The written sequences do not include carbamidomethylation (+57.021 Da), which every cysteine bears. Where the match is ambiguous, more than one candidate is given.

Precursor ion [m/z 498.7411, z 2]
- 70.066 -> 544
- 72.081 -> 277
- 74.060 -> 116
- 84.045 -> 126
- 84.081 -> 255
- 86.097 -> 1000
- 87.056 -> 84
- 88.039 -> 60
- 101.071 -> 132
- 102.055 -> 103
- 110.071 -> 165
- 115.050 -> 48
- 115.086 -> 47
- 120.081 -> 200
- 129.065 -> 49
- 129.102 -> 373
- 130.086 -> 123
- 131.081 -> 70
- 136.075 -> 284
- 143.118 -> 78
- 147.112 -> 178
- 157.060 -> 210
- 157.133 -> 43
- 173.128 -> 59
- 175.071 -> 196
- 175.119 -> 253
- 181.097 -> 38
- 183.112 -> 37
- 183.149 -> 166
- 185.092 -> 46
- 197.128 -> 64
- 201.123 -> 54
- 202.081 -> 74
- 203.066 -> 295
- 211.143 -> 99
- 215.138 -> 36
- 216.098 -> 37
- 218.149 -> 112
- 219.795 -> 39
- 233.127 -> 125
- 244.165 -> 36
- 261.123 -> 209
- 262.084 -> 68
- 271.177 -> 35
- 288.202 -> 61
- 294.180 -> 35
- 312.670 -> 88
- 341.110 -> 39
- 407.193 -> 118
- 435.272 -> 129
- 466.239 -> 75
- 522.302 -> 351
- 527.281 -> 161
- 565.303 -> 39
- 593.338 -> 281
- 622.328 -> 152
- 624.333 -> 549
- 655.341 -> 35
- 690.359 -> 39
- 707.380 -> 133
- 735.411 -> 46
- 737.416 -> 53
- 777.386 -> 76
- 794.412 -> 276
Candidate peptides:
- SDSNASFLR	99%
Chemical formula: C41H65N13O16
Monoisotopic mass: 995.4672 Da
Mass error: +0.4 ppm
Matched intensity: 37%
Bond coverage: 7 of 8
Protein match: Ankyrin-2 (ANK2, Q01484)
Residues whose order the peaks leave open: S1-D2
Peak annotations:
- 175.119: y1
- 288.202: y2
- 435.272: y3
- 522.302: y4
- 593.338: y5
- 707.380: y6
- 794.412: y7
- 203.066: b2
- 271.177: y2-17
- 690.359: y6-17
- 777.386: y7-17
- 175.071: a2
- 86.097: imm(L/I)
- 87.056: imm(N)
- 88.039: imm(D)
- 120.081: imm(F)

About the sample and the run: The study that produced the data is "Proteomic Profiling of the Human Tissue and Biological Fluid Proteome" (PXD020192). Sample from Homo sapiens. The protein sample was treated with trypsin for digestion. Run on Q Exactive HF, fragmented with HCD.